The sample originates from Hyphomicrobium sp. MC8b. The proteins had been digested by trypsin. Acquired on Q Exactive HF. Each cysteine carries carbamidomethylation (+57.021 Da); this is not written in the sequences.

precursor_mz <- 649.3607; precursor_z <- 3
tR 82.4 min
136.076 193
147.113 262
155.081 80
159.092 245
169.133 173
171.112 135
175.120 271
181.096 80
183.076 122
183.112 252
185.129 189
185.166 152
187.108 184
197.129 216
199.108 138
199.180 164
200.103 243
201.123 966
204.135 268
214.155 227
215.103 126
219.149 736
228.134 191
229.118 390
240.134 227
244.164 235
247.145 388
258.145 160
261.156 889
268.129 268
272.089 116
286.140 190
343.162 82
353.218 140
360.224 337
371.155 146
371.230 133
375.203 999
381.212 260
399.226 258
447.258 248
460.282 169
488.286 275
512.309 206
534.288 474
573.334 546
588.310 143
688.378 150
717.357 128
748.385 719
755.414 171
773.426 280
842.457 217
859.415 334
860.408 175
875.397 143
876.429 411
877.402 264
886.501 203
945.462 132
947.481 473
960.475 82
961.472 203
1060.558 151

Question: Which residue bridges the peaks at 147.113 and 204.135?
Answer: Between the peaks lies a gap of 57.022, matching glycine (G), for which the residue mass is 57.021.

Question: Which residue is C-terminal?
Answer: Lysine, symbol K.

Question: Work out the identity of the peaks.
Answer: 147.113 -> y_1 +K, 204.135 -> y_2 +G, 261.156 -> y_3 +G, 360.224 -> y_4 +V, 447.258 -> y_5 +S, 534.288 -> y_6 +S, 748.385 -> y_8 +VD, 947.481 -> y_10 +AQ, 1060.558 -> y_11 +L, 247.145 -> b_2 +FV, 375.203 -> b_3 +Q, 488.286 -> b_4 +I, 773.426 -> b_7 +PTS, 886.501 -> b_8 +L, 187.108 -> y_2-NH3, 859.415 -> y_9-NH3, 755.414 -> b_7-H2O, 219.149 -> a_2, 171.112 -> int(PT-CO), 181.096 -> int(PT-H2O), 183.112 -> int(SL-H2O), 185.129 -> int(LA), 199.108 -> int(PT), 200.103 -> int(AQ), 201.123 -> int(SL), 215.103 -> int(VD), 228.134 -> int(VQ), 268.129 -> int(PTS-H2O), 286.140 -> int(PTS), 343.162 -> int(QVD), 399.226 -> int(IPTS), 512.309 -> int(PTSLL)

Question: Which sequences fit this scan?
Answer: FVQIPTSLLAQVDSSVGGK
Conf.: 99%
Close rivals: none close

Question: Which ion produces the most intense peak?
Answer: The peak at m/z 375.203 is assigned to b_3, which represents the first 3 residues (FVQ), charge 1+.

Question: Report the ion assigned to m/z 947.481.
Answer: m/z 947.481 is labelled y_10, which refers to the last 10 residues (AQVDSSVGGK), charge 1+.

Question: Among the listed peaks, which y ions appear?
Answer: y1, y2, y3, y4, y5, y6, y8, y10 and y11.